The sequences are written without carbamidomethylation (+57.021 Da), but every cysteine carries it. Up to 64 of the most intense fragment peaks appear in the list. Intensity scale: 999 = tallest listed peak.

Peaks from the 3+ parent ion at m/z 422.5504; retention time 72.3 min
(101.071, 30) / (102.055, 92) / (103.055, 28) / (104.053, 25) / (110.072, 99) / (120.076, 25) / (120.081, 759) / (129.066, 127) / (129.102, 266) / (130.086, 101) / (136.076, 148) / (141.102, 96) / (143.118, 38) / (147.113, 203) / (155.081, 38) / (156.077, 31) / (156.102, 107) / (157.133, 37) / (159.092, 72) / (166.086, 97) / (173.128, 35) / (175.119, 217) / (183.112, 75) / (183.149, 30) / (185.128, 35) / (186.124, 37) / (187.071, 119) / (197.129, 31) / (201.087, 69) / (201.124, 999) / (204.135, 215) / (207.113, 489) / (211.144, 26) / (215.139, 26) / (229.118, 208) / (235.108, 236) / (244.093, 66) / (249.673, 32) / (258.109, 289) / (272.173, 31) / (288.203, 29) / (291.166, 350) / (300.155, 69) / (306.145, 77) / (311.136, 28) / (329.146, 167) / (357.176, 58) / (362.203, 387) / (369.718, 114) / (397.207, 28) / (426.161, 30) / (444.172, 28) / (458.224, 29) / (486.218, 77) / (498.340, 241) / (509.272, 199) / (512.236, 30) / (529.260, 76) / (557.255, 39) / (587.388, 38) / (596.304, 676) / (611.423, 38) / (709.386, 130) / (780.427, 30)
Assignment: DIAGEAISFASGK [99%]
PTMs: none
Formula: C55H88N14O20
Calculated mass: 1264.6299 Da
Mass error: -0.4 ppm
Explained intensity: 77%
Source protein: Serine/threonine-protein phosphatase 2A regulatory subunit B'' subunit alpha (PPP2R3A, Q06190)
Protein positions: 111-123
Neutral mass: 1264.629 Da
Stretches of unproven order: D1-I2
Peak labels:
- 101.071: internal AG-28
- 102.055: imm. E
- 120.081: imm. F
- 129.066: internal AG
- 129.102: y1-18
- 130.086: y1-17
- 147.113: y1
- 157.133: internal IA-28
- 185.128: internal IA
- 186.124: y2-18
- 187.071: internal GE
- 201.087: internal EA
- 201.124: a2
- 204.135: y2
- 207.113: internal SF-28
- 229.118: b2
- 235.108: internal SF
- 258.109: internal AGE
- 291.166: y3
- 300.155: b3
- 306.145: internal SFA
- 329.146: internal AGEA
- 357.176: b4
- 362.203: y4
- 458.224: a5
- 486.218: b5
- 509.272: y5
- 529.260: a6
- 557.255: b6
- 596.304: y6
- 709.386: y7
- 780.427: y8

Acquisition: Organism: Homo sapiens. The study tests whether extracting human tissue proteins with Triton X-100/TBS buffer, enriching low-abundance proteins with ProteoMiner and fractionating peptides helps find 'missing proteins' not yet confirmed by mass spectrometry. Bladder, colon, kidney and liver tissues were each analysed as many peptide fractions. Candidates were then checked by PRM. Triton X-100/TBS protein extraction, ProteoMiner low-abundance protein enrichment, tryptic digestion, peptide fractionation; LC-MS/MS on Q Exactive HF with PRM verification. Conditions of this sample: material: kidney tissue; method: LC-MS/MS, Q Exactive HF. Protein cleavage by trypsin. Fragmentation: HCD.